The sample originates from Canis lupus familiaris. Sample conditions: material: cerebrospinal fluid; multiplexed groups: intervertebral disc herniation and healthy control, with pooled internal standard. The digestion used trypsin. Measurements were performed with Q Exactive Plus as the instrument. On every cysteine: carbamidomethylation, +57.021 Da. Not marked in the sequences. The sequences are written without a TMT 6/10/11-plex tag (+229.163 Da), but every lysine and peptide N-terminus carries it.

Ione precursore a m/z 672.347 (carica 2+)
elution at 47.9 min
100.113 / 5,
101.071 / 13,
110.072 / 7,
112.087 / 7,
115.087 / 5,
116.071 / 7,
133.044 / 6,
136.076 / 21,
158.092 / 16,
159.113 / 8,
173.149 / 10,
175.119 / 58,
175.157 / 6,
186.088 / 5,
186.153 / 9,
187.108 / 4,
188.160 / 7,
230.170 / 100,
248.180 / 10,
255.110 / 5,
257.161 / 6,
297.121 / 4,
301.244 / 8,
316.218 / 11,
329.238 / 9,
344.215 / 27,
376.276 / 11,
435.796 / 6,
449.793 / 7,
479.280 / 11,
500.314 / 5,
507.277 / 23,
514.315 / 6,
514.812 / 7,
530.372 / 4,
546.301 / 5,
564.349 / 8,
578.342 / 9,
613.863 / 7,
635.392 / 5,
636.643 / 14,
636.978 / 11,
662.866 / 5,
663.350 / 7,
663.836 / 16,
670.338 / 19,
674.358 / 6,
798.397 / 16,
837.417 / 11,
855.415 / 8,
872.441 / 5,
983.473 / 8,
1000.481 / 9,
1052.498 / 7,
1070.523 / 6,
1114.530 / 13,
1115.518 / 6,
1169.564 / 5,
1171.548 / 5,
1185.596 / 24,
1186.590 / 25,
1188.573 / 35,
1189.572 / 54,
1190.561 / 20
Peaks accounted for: [(175.119, "y1 +R"), (546.301, "y5"), (674.358, "y6 +Q"), (837.417, "y7 +Y"), (1000.481, "y8 +Y"), (344.215, "b1 +N"), (507.277, "b2 +Y"), (670.338, "b3 +Y"), (798.397, "b4 +Q"), (855.415, "b5 +G"), (983.473, "b6 +Q"), (1070.523, "b7 +S"), (1169.564, "b8 +V"), (158.092, "y1-NH3"), (257.161, "y2-NH3"), (1052.498, "b7-H2O"), (316.218, "a1"), (479.280, "a2"), (663.350, "p-H2O++"), (663.836, "p-NH3++"), (101.071, "Q immonium"), (112.087, "R-NH3 immonium"), (136.076, "Y immonium"), (230.170, "whole tag")]
Rank 1: NYYQGQSVR 0.99
Modifications: only the fixed ones
Chemical formula: C56[13C]4H91N16[15N]O18
Theoretical neutral mass: 1342.6833 Da
Backbone bonds with an ion: 8 of 8
From protein: Complement factor H (CFH, A0A8C0S2A6)
Precursor neutral mass: 1342.679 Da
Residues the ladder does not order: none